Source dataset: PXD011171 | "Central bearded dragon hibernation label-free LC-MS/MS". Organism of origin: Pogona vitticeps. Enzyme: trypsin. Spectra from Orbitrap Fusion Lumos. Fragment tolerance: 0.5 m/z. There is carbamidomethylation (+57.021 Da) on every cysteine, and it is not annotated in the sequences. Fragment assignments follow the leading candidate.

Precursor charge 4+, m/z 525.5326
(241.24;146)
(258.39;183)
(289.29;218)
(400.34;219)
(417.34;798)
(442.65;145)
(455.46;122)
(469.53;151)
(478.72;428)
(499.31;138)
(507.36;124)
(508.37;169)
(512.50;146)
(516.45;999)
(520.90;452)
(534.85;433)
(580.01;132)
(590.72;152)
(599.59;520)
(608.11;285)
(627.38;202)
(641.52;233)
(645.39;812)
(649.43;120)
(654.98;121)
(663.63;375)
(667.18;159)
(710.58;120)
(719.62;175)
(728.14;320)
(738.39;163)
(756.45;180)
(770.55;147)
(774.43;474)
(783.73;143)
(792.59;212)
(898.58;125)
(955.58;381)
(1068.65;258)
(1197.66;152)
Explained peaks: 289.29 [y2]; 417.34 [y3]; 645.39 [y5]; 774.43 [y6]; 641.52 [b6]; 770.55 [b7]; 898.58 [b8]; 955.58 [b9]; 478.72 [b9(2+)]; 1068.65 [b10]; 534.85 [b10(2+)]; 1197.66 [b11]; 599.59 [b11(2+)]; 663.63 [b12(2+)]; 728.14 [b13(2+)]; 792.59 [b14(2+)]; 499.31 [y4-NH3]; 627.38 [y5-H2O]; 756.45 [y6-H2O]; 469.53 [b9-H2O(2+)]; 400.34 [y3-NH3 or b11(3+)]; 516.45 [y4 or y8(2+)]
Hits:
  SKLKAIEQGIEQEEVQNR: confident
Modified residues: none
Formula: C88H151N27O32
Mass error: -0.3 ppm
Backbone bonds with an ion: 11 of 17
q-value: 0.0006
Source protein: Syntaxin-1B (STX1B, A0A6J0UUL9)
Position in protein: 90-107
Protein's organism: Pogona vitticeps
Residues the ladder does not order: S1-I6, N17-R18